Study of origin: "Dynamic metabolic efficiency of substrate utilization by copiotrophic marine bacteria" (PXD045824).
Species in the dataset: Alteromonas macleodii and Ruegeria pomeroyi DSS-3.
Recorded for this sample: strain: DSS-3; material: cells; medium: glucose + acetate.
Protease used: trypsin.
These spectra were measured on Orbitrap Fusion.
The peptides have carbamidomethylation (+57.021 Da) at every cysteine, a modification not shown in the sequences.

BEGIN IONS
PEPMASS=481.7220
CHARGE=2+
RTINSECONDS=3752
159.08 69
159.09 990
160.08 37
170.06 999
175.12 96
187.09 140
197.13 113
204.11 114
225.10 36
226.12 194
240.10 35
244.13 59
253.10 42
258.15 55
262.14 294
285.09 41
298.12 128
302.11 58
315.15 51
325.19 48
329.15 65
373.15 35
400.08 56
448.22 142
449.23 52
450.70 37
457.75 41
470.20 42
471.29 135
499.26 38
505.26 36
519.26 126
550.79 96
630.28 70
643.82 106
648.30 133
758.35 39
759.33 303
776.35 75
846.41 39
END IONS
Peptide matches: {"WQEAWDK": "99%"}
Modified residues: none; Monoisotopic mass: 961.4294 Da; Precursor error: +0.1 ppm; Matched intensity: 49%; Bond coverage: 5 of 6; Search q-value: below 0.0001; Protein match: Leucine--tRNA ligase (leuS, Q5LMY0); Location: 13-19; Organism: Ruegeria pomeroyi; Measured neutral mass: 961.429 Da
Annotation: imm(W) (159.09) | y6-17 (759.33) | y2 (262.14) | y3 (448.22) | y5 (648.30) | b2-17 (298.12) | y4 (519.26) | y6 (776.35) | y5-18 (630.28) | int QEA (329.15) | y2-18 (244.13) | int WD (302.11) | b2 (315.15) | y6-18 (758.35) | int AWD (373.15)